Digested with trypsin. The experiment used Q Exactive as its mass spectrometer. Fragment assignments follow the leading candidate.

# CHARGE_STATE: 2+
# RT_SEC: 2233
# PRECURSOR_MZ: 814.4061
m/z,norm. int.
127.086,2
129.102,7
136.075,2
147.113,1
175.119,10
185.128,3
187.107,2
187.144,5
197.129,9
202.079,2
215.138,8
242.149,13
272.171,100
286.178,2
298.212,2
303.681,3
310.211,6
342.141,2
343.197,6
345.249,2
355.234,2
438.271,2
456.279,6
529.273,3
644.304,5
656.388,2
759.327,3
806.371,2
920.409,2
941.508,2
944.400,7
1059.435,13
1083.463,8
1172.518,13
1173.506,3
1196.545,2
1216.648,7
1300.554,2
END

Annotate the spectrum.
ion	m/z
y(1) +R	175.119
y(2) +P	272.171
y(5) +AAD	529.273
y(6) +D	644.304
y(7) +D	759.327
y(9) +GQ	944.400
y(10) +D	1059.435
y(11) +L	1172.518
b(2) +IT	215.138
b(4) +LQ	456.279
b(2)-H2O	197.129
b(3)-H2O	310.211
b(4)-H2O	438.271
a(2)	187.144
internal LQ	242.149
internal TLQ	343.197
internal LQL	355.234

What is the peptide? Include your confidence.
ITLQLDGQDDAADPR - 0.99

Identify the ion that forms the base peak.
Ion: y(2). m/z: 272.171. Corresponds to the last 2 residues (PR), charge 1+.

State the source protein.
Branched chain amino acid ABC transporter substrate-binding protein (WI38_00455, A0A103D3D0, Burkholderia ubonensis), residues 77 to 91; the same sequence is also encoded elsewhere (other genes: 9).

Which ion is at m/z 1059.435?
m/z 1059.435 is labelled y(10), which refers to the last 10 residues (DGQDDAADPR), charge 1+.

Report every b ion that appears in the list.
b2 and b4.